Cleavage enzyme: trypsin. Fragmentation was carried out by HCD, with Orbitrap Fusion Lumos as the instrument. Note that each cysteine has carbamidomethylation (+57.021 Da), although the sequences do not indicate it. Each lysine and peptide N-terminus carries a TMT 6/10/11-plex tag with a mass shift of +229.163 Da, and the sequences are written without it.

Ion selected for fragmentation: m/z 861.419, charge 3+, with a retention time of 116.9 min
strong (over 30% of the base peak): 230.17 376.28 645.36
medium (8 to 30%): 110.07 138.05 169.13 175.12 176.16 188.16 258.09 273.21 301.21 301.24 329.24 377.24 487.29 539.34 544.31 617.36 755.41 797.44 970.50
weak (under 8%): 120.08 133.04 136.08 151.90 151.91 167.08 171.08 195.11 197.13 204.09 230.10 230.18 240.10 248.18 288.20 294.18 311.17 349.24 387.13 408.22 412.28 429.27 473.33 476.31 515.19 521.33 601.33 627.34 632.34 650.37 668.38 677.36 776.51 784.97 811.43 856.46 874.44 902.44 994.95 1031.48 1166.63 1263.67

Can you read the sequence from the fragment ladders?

Precursor neutral mass is 2581.235 Da (m/z 861.419, charge state 3+).

y series | from C-terminus | start H2O + H+ (19.018):
y1 376.28: +357.26 = K(+229.16)
y2 539.34: +163.06 = Y
y3 668.38: +129.04 = E
y4 755.41: +87.03 = S
y5 856.46: +101.05 = T
y6 970.50: +114.04 = N
y8 1166.63: +196.13 = a gap, perhaps P + V
y9 1263.67: +97.04 = P
Difference between MH+ and the last y ion: 1318.57 = a gap of unknown composition

b-ion series, N-terminus onward, starting at 1.007 (a proton):
b1 301.21: +300.20 = A with the terminal +229.16
b2 487.29: +186.08 = W
b3 544.31: +57.02 = G
b4 645.36: +101.05 = T
b6 902.44: +257.08 = a gap, perhaps C(+57.02) + P
b7 1031.48: +129.04 = E

Joining the ladders at b 1031.48 and y 1263.67: 288.10 = a gap, perhaps C(+57.02) + Q

That gives AWGT(257.08 Da)E(288.10 Da)P(196.13 Da)NTSEYK; these steps do not settle the rest.

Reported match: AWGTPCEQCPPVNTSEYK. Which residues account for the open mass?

PC[Carbamidomethyl] accounts for the 257.08 gap (calc. 257.083).
QC[Carbamidomethyl] accounts for the 288.10 gap (calc. 288.089).
PV accounts for the 196.13 gap (calc. 196.121).
Whole peptide: calculated 2581.235 Da, measured 2581.235.

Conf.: 0.99
Peak labels: 230.17: intact tag; 645.36: b4; 376.28: y1; 301.21: b1; 544.31: b3; 617.36: a4; 539.34: y2; 970.50: y6; 487.29: b2; 755.41: y4; 273.21: a1; 136.08: immonium Y; 627.34: b4-H2O; 856.46: y5; 387.13: internal-PCE; 1031.48: b7; 650.37: y3-H2O; 668.38: y3; 1263.67: y9; 311.17: internal-PVN; 874.44: a6; 408.22: internal-PPVN; 1166.63: y8; 902.44: b6; 632.34: y9(2+); 294.18: internal-PPV; 133.04: immonium C(cam); 515.19: internal-PCEQ; 521.33: y2-H2O